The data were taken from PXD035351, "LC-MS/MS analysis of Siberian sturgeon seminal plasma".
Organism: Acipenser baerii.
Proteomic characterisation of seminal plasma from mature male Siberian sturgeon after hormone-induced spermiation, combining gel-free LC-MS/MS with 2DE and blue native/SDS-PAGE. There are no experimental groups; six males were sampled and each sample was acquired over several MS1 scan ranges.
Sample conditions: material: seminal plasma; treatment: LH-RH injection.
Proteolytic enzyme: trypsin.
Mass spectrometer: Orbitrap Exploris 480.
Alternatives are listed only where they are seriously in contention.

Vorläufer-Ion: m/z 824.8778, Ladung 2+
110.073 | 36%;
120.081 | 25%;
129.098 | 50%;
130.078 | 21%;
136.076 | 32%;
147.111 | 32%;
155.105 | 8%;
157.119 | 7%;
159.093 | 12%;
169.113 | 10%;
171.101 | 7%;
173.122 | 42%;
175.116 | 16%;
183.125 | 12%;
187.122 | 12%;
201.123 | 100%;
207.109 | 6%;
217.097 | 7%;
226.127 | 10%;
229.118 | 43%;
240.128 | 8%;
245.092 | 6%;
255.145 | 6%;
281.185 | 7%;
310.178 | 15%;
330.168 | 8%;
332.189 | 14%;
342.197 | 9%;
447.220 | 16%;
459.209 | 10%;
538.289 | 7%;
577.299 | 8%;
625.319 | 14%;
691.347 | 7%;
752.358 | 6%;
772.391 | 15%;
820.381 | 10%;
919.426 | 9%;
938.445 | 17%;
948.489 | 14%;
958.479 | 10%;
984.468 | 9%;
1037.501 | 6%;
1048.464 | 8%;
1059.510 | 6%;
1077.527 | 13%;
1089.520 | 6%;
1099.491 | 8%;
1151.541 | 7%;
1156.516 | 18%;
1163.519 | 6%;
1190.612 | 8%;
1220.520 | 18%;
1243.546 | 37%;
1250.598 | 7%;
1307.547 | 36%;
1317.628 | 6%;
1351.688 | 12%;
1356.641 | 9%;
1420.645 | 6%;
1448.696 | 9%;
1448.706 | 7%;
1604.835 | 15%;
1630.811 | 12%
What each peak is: imm(F) 120.08; imm(Y) 136.08; y1 147.11; a2 201.12; b2 229.12; y2 310.18; b3 342.20; y4 538.29; y5 625.32; y6 772.39; y7 919.43; y8-CH4SO 984.47; y8 1048.46; y9-CH4SO 1099.49; y10-CH4SO 1156.52; y10 1220.52; y11-CH4SO 1243.55; y11 1307.55; y12-CH4SO 1356.64; y12 1420.65
Rank 1: DIISGDEM(ox)FSDIYK
Conf.: 0.99
Modified residues: oxidation on M8
Formula: C72H109N15O27S
Monoisotopic mass: 1647.7338 Da
Backbone bonds with an ion: 10 of 13
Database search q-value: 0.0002
Measured neutral mass: 1647.741 Da
Order not shown by the fragments: D1-I2, G5-D6, D11-I12